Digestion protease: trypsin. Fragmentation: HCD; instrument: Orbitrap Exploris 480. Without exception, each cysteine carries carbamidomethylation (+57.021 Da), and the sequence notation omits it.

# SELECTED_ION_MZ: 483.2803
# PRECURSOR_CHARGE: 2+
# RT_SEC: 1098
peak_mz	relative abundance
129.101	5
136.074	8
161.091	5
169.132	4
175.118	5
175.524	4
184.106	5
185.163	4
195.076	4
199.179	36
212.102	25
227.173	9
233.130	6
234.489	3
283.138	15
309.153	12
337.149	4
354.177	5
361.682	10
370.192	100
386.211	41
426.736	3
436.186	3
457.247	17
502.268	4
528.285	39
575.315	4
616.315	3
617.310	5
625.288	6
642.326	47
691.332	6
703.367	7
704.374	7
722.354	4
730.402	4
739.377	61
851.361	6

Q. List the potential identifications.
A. LLPNAAPNR
Reliability: 99%

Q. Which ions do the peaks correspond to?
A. 175.118: y1 | 184.106: PN-CO internal | 199.179: a2 | 212.102: PN internal | 227.173: b2 | 283.138: PNA internal | 361.682: y7-NH3++ | 370.192: y7++ | 386.211: y3 | 426.736: y8++ | 457.247: y4 | 528.285: y5 | 642.326: y6 | 722.354: y7-NH3 | 739.377: y7

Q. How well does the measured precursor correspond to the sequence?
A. +0.7 ppm, based on a calculated m/z of 483.2800.